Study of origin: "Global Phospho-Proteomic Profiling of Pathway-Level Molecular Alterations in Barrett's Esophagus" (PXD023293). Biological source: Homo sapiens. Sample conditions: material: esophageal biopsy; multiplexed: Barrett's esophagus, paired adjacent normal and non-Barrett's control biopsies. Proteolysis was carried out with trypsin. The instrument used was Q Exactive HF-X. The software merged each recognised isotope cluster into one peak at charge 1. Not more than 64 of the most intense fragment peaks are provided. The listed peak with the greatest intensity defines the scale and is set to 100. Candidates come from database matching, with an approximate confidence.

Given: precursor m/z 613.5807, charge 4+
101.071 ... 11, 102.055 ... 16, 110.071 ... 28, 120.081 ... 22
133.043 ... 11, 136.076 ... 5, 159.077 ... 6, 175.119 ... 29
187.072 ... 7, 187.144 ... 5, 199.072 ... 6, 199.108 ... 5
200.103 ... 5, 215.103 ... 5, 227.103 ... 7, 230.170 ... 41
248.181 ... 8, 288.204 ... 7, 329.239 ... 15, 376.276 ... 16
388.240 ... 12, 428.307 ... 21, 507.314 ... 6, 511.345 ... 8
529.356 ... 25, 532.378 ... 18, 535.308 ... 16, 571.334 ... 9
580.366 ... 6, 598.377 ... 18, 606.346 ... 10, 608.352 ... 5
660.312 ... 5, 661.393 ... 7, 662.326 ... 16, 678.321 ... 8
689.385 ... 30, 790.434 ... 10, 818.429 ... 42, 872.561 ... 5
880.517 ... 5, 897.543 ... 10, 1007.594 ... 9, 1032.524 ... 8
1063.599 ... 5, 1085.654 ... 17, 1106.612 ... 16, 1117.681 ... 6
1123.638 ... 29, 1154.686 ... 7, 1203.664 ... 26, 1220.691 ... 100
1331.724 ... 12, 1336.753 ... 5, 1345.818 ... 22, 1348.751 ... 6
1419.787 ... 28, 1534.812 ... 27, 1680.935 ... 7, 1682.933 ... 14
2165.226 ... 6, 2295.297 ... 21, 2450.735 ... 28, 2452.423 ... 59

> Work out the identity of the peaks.
y(1) 175.119, y(4) 571.334, y(7) 897.543, y(9) 1123.638, y(10) 1220.691, y(11) 1348.751, y(12) 1419.787, y(13) 1534.812, b(1) 329.239, b(2) 428.307, b(3) 529.356, b(4) 689.385, b(5) 818.429, b(7) 1032.524, y(7)-NH3 880.517, y(9)-NH3 1106.612, y(10)-NH3 1203.664, y(11)-NH3 1331.724, b(3)-H2O 511.345, a(4) 661.393, a(5) 790.434, int DA-CO 159.077, int DA 187.072, int PE-CO 199.108, int AQ 200.103, int VD 215.103, int PE 227.103, immonium Q 101.071, immonium E 102.055, immonium C(cam) 133.043, cleaved tag 230.170

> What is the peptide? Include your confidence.
(+229.16)-VVTC(+57.02)EVDAQPPELGRPLWR, very high, 99%

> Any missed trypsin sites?
No missed sites.